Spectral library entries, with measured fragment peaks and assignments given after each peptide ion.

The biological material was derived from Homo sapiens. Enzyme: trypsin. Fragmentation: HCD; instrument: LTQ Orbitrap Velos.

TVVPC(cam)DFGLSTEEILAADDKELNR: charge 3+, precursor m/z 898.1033
[
101.071 / 3
102.055 / 5 (immonium E)
115.087 / 5
120.081 / 6 (immonium F)
126.055 / 3
129.102 / 8
133.043 / 6 (immonium C(cam))
136.076 / 4
173.128 / 61 (a2)
175.119 / 9 (y1)
201.123 / 100 (b2)
211.143 / 3
230.095 / 13 (internal-PC(cam)-CO)
255.169 / 4
258.090 / 20 (internal-PC(cam))
276.064 / 3 (internal-C(cam)D)
282.108 / 3
289.160 / 3 (y2)
300.191 / 10 (b3)
320.123 / 3 (internal-DFG)
371.172 / 9
373.116 / 23 (internal-PC(cam)D)
402.244 / 6 (y3)
447.170 / 4 (internal-STEE)
492.190 / 3
520.186 / 9 (internal-PC(cam)DF)
531.286 / 4 (y4)
577.206 / 5 (internal-PC(cam)DFG)
659.381 / 16 (y5)
690.291 / 9 (internal-PC(cam)DFGL)
723.362 / 4
774.407 / 12 (y6)
777.320 / 3
798.379 / 10 (y21+++)
852.424 / 4 (y15++)
889.435 / 11 (y7)
908.961 / 3 (y16++)
935.457 / 4
936.456 / 6
937.473 / 7 (y17++)
960.469 / 23 (y8)
1011.010 / 5 (y18++)
1031.506 / 33 (y9)
1034.518 / 5
1035.526 / 5
1068.527 / 6 (y19++)
1136.455 / 12
1144.592 / 28 (y10)
1147.604 / 4
1148.529 / 3 (y20++)
1148.624 / 4
1149.040 / 5 (y20++ isotope)
1188.059 / 5 (y21-H2O++)
1197.063 / 18 (y21++)
1249.537 / 6
1257.670 / 8 (y11)
1311.670 / 10
1386.717 / 6 (y12)
1424.757 / 3
1515.754 / 4 (y13)
1616.802 / 5 (y14)
1703.834 / 9 (y15)
1874.949 / 3
2413.932 / 4
]
Conf.: 90%

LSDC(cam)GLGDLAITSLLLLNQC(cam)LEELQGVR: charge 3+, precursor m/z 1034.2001
[
105.865 / 14
115.540 / 14
175.118 / 76 (y1)
176.062 / 14
180.778 / 16
194.553 / 20
199.180 / 15 (internal-LL-CO)
227.174 / 22 (internal-LL)
250.627 / 14
309.926 / 14
331.141 / 20 (internal-C(cam)GL)
331.207 / 99 (y3)
355.229 / 15
384.251 / 15
459.265 / 58 (y4)
533.200 / 21 (b5)
572.350 / 48 (y5)
701.391 / 47 (y6)
729.623 / 20
778.133 / 15
830.432 / 62 (y7)
931.408 / 22 (b9)
943.514 / 34 (y8)
965.331 / 15
1002.448 / 57 (b10)
1103.547 / 61 (y9)
1115.531 / 39 (b11)
1216.569 / 20 (b12)
1231.600 / 24 (y10)
1232.610 / 32 (y10 isotope)
1267.593 / 19
1285.623 / 16
1345.646 / 97 (y11)
1346.648 / 100 (y11 isotope)
1458.724 / 48 (y12)
1572.818 / 30
1685.899 / 20
1969.109 / 16
1980.469 / 17
1992.260 / 17
2015.897 / 17
2269.729 / 17
2413.742 / 27
2457.586 / 19
2713.837 / 17
]
Conf.: 99%